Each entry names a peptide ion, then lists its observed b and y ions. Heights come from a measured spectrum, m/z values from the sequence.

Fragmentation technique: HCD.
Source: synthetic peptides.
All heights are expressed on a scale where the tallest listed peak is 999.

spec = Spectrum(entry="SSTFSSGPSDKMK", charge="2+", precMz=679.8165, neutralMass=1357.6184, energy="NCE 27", mz=[147.113, 175.071, 276.119, 278.153, 406.248, 423.187, 468.726, 510.219, 542.261, 592.784, 608.307, 636.300, 705.360, 762.381, 849.413, 936.445, 1083.514, 1184.562, 1212.520], height=[180, 110, 170, 140, 190, 90, 90, 60, 350, 599, 50, 140, 350, 460, 699, 999, 430, 150, 120], annotation=["y1", "b2", "b3", "y2", "y3", "b4", "y9²⁺", "b5", "y10²⁺", "y11²⁺", "y5", "y12²⁺", "y6", "y7", "y8", "y9", "y10", "y11", "b12"])

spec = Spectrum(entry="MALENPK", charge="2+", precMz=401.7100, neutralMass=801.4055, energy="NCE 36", mz=[147.113, 203.085, 244.166, 358.208, 487.251, 600.335, 671.372], height=[230, 110, 999, 230, 150, 180, 200], annotation=["y1", "b2", "y2", "y3", "y4", "y5", "y6"])

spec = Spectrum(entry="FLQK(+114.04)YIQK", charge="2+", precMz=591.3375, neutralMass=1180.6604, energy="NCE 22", mz=[147.113, 261.160, 275.171, 388.255, 389.218, 461.261, 517.803, 551.319, 631.356, 793.457, 794.420, 907.504, 921.515, 1035.562], height=[430, 509, 290, 170, 230, 889, 320, 370, 220, 599, 230, 260, 999, 440], annotation=["y1", "b2", "y2", "y3", "b3", "y6²⁺", "y7²⁺", "y4", "b4", "y5", "b5", "b6", "y6", "b7"])

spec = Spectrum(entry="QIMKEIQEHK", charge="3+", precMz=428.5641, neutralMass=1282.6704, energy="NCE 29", mz=[142.589, 147.113, 242.150, 271.140, 284.172, 327.682, 373.190, 413.214, 456.251, 501.285, 541.273, 569.290, 630.328, 654.357, 743.412, 783.400], height=[50, 430, 270, 50, 769, 250, 40, 320, 30, 509, 829, 280, 999, 490, 140, 400], annotation=["y2²⁺", "y1", "b2", "y4²⁺", "y2", "y5²⁺", "b3", "y3", "y7²⁺", "b4", "y4", "b9²⁺", "b5", "y5", "b6", "y6"])

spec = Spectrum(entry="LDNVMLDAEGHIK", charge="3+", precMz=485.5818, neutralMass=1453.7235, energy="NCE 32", mz=[147.113, 229.118, 260.197, 327.682, 343.161, 385.196, 397.256, 441.738, 442.230, 454.277, 507.258, 556.792, 573.270, 583.320, 613.814, 654.357, 671.327, 686.354, 769.384, 801.381, 882.468, 1013.508, 1112.577], height=[100, 460, 110, 100, 390, 50, 100, 60, 310, 410, 80, 30, 180, 380, 20, 559, 20, 20, 999, 20, 789, 599, 30], annotation=["y1", "b2", "y2", "y6²⁺", "b3", "y7²⁺", "y3", "y8²⁺", "b4", "y4", "y9²⁺", "y10²⁺", "b5", "y5", "y11²⁺", "y6", "y12²⁺", "b6", "y7", "b7", "y8", "y9", "y10"])

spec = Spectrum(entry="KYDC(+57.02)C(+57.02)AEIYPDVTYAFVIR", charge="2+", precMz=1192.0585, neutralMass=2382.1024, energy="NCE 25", mz=[175.119, 288.203, 292.166, 387.271, 407.193, 534.340, 567.223, 605.377, 727.254, 768.440, 798.291, 869.488, 927.333, 968.556, 1040.418, 1083.583, 1128.011, 1180.636, 1203.481, 1300.534, 1343.699, 1415.561, 1456.783, 1514.629, 1585.826, 1615.677, 1656.863, 1778.740, 1816.894, 1849.777, 1976.924, 1996.846], height=[60, 40, 20, 40, 120, 50, 30, 40, 60, 50, 120, 110, 230, 190, 599, 30, 40, 999, 539, 20, 829, 90, 240, 40, 170, 20, 110, 10, 50, 30, 60, 10], annotation=["y1", "y2", "b2", "y3", "b3", "y4", "b4", "y5", "b5", "y6", "b6", "y7", "b7", "y8", "b8", "y9", "y18²⁺", "y10", "b9", "b10", "y11", "b11", "y12", "b12", "y13", "b13", "y14", "b14", "y15", "b15", "y16", "b16"])